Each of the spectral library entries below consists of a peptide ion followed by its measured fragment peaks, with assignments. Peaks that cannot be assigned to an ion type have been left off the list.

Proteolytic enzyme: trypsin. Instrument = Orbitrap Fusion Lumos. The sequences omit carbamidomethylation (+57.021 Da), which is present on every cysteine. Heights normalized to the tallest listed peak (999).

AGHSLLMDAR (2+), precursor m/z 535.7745
101.071 (179) (a2)
110.071 (476) (immonium H)
158.092 (29) (y1-NH3)
175.119 (92) (y1)
195.088 (85) (int GH)
201.124 (24) (int SL)
225.098 (100) (int HS)
229.128 (55) (y2-NH3)
238.129 (40) (a3)
246.156 (877) (y2)
248.114 (106) (b3-H2O)
266.124 (314) (b3)
282.120 (32) (int GHS)
335.145 (59) (b4-H2O)
344.159 (24) (y3-NH3)
353.156 (138) (b4)
361.181 (35) (y3)
438.244 (30) (a5)
448.230 (105) (b5-H2O)
466.241 (79) (b5)
492.222 (131) (y4)
561.317 (25) (b6-H2O)
579.324 (77) (b6)
605.305 (289) (y5)
718.392 (381) (y6)
787.412 (65) (y7-H2O)
805.422 (999) (y7)
807.383 (52) (b8-H2O)
825.394 (71) (b8)
924.474 (209) (y8-H2O)
942.481 (287) (y8)
981.491 (56) (y9-H2O)
999.506 (75) (y9)
Probability: 99%

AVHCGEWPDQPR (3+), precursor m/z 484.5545
101.071 (12) (immonium Q)
102.055 (12) (immonium E)
110.071 (88) (immonium H)
133.043 (12) (immonium C(cam))
143.118 (31) (a2)
158.092 (11) (y1-NH3)
159.091 (419) (immonium W)
171.113 (11) (b2)
175.119 (56) (y1)
185.090 (20) (int PD-CO)
213.086 (36) (int PD)
218.059 (12) (int CG)
237.135 (12) (int VH)
255.144 (62) (y2-NH3)
272.171 (87) (y2)
290.161 (38) (b3-H2O)
298.095 (61) (int HC)
308.172 (113) (b3)
341.145 (45) (int PDQ)
347.101 (43) (int CGE)
355.118 (16) (int HCG)
382.217 (25) (y3-H2O)
383.202 (28) (y3-NH3)
391.187 (16) (y6-NH3^2+)
400.229 (304) (y3)
440.206 (18) (a4)
468.201 (35) (b4)
498.230 (11) (y4-NH3)
515.256 (273) (y4)
525.225 (54) (b5)
595.286 (34) (y5-NH3)
612.308 (999) (y5)
626.267 (78) (a6)
654.264 (306) (b6)
798.385 (37) (y6)
812.350 (73) (a7)
840.346 (54) (b7)
Probability: 99%

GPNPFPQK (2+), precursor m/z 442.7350
101.070 (21) (immonium Q)
120.080 (33) (immonium F)
127.086 (399) (a2)
129.102 (122) (y1-H2O)
130.086 (60) (y1-NH3)
147.113 (97) (y1)
155.081 (219) (b2)
184.108 (31) (int PN-CO)
198.122 (30) (int PQ-CO)
212.103 (133) (int PN)
217.133 (72) (int PF-CO)
226.118 (271) (int PQ)
241.128 (23) (a3)
245.128 (82) (int PF)
252.097 (107) (b3-NH3)
257.160 (35) (y2-H2O)
258.144 (56) (y2-NH3)
269.124 (37) (b3)
275.170 (56) (y2)
308.676 (66) (y5^2+)
354.212 (54) (y3-H2O)
355.201 (19) (y3-NH3)
366.176 (26) (b4)
372.223 (999) (y3)
414.225 (22) (y7^2+)
470.239 (38) (int PFPQ)
496.218 (54) (b5-NH3)
501.279 (17) (y4-H2O)
519.293 (142) (y4)
616.344 (447) (y5)
713.358 (72) (y6-NH3)
730.384 (154) (y6)
Probability: 99%

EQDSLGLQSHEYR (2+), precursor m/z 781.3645
102.055 (56) (a1)
175.072 (44) (int DS-CO)
175.119 (125) (y1)
203.067 (29) (int DS)
240.097 (292) (b2-H2O)
241.079 (46) (b2-NH3)
258.107 (58) (b2)
338.181 (195) (y2)
355.124 (101) (b3-H2O)
442.156 (152) (b4-H2O)
460.169 (31) (b4)
467.225 (103) (y3)
495.247 (39) (y8^2+)
604.282 (120) (y4)
612.265 (43) (b6-H2O)
674.293 (33) (y5-NH3)
691.315 (324) (y5)
802.351 (58) (y6-NH3)
819.373 (355) (y6)
932.456 (114) (y7)
989.476 (999) (y8)
1102.565 (144) (y9)
1189.589 (250) (y10)
1304.619 (281) (y11)
Probability: 99%

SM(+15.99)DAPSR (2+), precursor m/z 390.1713
112.086 (49) (immonium R-NH3)
158.091 (50) (y1-NH3)
171.076 (305) (b2-CH4SO)
175.119 (362) (y1)
185.091 (75) (int PS)
235.075 (128) (b2)
262.148 (79) (y2)
263.069 (51) (int M(+15.99)D)
286.103 (126) (b3-CH4SO)
332.092 (34) (b3-H2O)
342.176 (223) (y3-NH3)
350.101 (112) (b3)
357.141 (39) (b4-CH4SO)
359.203 (671) (y3)
413.213 (44) (y4-NH3)
430.240 (999) (y4)
545.265 (921) (y5)
Probability: 99%